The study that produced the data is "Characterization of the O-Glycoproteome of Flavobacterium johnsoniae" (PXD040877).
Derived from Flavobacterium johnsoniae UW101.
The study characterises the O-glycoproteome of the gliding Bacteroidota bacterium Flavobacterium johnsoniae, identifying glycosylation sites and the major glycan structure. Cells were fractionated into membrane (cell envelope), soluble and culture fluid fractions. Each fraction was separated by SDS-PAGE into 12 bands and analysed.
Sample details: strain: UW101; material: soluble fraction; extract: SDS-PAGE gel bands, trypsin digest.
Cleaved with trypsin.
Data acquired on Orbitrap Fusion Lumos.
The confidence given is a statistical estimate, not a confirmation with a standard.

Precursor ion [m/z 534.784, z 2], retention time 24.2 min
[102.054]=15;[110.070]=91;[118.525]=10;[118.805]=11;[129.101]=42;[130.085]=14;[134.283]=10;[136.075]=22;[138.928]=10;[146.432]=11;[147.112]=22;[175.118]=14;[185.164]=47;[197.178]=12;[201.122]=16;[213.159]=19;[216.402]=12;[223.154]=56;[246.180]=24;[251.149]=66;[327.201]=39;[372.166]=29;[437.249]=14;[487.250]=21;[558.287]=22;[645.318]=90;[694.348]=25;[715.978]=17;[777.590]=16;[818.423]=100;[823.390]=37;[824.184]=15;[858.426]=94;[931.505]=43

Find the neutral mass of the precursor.
By the relation M = (m/z − 1.00728) × 2, M is 1067.553 Da.

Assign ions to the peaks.
147.112 = y1, 246.180 = y2, 818.423 = y7, 931.505 = y8, 251.149 = b2, 694.348 = b6, 823.390 = b7, 129.101 = y1-H2O, 130.085 = y1-NH3, 223.154 = a2, 201.122 = int(LS), 102.054 = immonium E, 110.070 = immonium H

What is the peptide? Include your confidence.
#1 HLSLQDEVK (0.99)